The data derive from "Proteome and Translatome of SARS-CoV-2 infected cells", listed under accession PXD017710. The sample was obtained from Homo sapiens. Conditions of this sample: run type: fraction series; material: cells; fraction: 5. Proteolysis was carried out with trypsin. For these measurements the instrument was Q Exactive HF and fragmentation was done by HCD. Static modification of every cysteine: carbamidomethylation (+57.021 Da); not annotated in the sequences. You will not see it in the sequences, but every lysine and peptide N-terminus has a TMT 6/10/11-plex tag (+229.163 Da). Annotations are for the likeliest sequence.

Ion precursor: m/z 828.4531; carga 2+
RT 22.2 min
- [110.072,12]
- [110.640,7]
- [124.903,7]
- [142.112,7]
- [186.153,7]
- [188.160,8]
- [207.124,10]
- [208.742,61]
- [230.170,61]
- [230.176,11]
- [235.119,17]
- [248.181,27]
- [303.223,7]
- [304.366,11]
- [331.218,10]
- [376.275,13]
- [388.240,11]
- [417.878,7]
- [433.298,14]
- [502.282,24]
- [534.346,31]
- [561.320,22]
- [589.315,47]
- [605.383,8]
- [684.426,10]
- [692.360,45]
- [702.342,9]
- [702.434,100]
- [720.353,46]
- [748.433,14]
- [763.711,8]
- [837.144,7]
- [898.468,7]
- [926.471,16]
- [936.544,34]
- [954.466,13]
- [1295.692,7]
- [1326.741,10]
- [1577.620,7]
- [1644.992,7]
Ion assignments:
* 110.072 = Imm-H
* 207.124 = int PH-CO
* 230.170 = intact tag
* 235.119 = int PH
* 303.223 = a1
* 331.218 = b1
* 376.275 = y1
* 388.240 = b2
* 433.298 = y2
* 502.282 = b3
* 534.346 = y3
* 561.320 = a4
* 589.315 = b4
* 605.383 = y4
* 684.426 = y5-H2O
* 692.360 = a5
* 702.342 = b5-H2O
* 702.434 = y5
* 720.353 = b5
* 926.471 = a7
* 936.544 = y7
* 954.466 = b7
First choice: TGNSMPHPATGK
Assignment confidence: firm, 99%
Modifications: only the fixed ones | Chemical formula: C65[13C]8H120N18[15N]2O21S | Error: +3.0 ppm | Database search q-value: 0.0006 | Organism: Homo sapiens | Observed mass: 1654.892 Da | Order not shown by the fragments: P6-H7